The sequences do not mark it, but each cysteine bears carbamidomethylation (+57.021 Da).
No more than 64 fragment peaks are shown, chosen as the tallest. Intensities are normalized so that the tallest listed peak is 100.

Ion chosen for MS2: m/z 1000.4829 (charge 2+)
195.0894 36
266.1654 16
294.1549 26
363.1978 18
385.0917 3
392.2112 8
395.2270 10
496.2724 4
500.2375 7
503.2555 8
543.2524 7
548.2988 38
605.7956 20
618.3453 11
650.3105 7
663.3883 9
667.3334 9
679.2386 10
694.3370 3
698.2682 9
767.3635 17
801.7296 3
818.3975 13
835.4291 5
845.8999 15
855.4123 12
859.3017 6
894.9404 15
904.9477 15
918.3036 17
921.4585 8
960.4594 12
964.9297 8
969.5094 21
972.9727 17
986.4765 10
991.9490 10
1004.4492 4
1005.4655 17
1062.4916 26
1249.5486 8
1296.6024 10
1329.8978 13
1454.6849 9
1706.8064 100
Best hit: GHVPGVASSFGSSYGNTTFK
Confidence: highly likely
PTMs: none; Chemical formula: C89H130N24O29; Theoretical neutral mass: 1998.9436 Da; Neutral mass: 1998.951 Da; Order not fixed by the main ion series: G1-H2, P4-A7, S8-G11, S12-Y14, G15-N16, F19-K20
What each peak is: b_18 at 1706.8064 | b_2 at 195.0894 | b_3 at 294.1549 | a_3 at 266.1654 | y_18-NH3++ at 894.9404 | b_7 at 618.3453 | y_9-H2O at 986.4765 | precursor-NH3++ at 991.9490 | y_3 at 395.2270 | y_6 at 667.3334 | b_10-H2O at 921.4585 | y_6-NH3 at 650.3105 | y_4 at 496.2724 | y_9 at 1004.4492

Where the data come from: The biological source of the sample is Mus musculus. The sample: material: sperm from caudal epididymis; time: 8 weeks old; multiplexed genotypes: Tmem232 knockout and wild type. The proteins were cleaved with trypsin. The instrument used was timsTOF Pro. Fragments with a clear isotope pattern were recalculated as singly charged ions.